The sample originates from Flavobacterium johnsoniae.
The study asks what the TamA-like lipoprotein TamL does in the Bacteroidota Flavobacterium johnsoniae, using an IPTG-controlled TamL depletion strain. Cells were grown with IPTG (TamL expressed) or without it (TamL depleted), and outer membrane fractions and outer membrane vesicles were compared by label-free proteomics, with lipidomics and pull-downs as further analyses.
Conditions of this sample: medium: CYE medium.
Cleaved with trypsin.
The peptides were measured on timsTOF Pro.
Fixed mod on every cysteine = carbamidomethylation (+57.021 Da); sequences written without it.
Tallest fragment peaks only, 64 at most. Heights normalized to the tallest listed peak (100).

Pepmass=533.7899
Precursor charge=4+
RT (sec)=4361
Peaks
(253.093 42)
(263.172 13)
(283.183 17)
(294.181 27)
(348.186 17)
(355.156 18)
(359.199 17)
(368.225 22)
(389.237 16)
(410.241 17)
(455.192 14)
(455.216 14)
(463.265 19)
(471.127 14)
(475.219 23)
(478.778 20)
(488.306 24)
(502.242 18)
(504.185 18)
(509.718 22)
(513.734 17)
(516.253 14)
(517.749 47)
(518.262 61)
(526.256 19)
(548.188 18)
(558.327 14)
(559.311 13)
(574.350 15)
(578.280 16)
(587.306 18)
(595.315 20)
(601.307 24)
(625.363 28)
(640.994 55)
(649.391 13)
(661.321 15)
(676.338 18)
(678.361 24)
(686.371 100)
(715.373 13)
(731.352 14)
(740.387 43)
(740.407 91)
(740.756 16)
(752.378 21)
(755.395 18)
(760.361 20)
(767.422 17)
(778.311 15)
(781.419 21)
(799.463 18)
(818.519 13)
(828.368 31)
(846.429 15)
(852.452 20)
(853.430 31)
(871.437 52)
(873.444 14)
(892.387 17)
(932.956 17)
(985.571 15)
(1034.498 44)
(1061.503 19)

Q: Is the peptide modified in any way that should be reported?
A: Modifications to report: none.

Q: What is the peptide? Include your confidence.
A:
1. VITKDEIVSLYMDHVLEK (prob. 99%)

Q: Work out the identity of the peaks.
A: 389.24 y3, 488.31 y4, 517.75 y8^2+, 625.36 y5, 678.36 y17^3+, 686.37 b6, 715.37 y12-NH3^2+, 740.39 y6, 799.46 b7, 853.43 y7-H2O, 871.44 y7, 985.57 b9, 1034.50 y8

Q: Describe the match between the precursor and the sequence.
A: Compared with the calculated m/z (533.7881), the error amounts to +3.3 ppm.

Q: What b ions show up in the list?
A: b6, b7 and b9.